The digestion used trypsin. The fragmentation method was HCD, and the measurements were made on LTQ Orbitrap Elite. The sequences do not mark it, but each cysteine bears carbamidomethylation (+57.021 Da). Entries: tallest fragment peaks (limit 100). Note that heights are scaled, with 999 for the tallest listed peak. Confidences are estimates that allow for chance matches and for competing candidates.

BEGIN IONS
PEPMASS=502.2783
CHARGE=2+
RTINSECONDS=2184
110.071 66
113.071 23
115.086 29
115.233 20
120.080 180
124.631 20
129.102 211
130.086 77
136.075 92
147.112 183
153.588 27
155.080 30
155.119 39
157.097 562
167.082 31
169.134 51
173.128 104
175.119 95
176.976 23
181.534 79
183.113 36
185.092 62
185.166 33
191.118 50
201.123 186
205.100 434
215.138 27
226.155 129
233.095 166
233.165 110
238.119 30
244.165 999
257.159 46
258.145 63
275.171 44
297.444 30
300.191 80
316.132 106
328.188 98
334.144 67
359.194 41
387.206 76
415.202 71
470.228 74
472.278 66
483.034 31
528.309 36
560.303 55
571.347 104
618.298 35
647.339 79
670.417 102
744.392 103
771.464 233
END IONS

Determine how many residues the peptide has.
It contains 9 residues.

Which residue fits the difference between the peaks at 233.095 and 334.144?
With a residue mass of 101.048, threonine (T) matches the gap of 101.049.

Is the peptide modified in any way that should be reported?
None.

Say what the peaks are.
- y1 +K, 147.112
- y2 +P, 244.165
- y3 +D, 359.194
- y4 +L, 472.278
- y5 +V, 571.347
- y6 +V, 670.417
- y7 +T, 771.464
- b2 +TM, 233.095
- b3 +T, 334.144
- y1-H2O, 129.102
- y1-NH3, 130.086
- y2-H2O, 226.155
- b3-H2O, 316.132
- b4-H2O, 415.202
- a2, 205.100
- TV-CO internal, 173.128
- TV-H2O internal, 183.113
- TV internal, 201.123
- TVV internal, 300.191
- VLD internal, 328.188

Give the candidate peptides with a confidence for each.
TMTVVLDPK
How sure: 99%

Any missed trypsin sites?
None were missed.

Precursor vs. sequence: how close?
The m/z calculates to 502.2783, so the error is +0.1 ppm.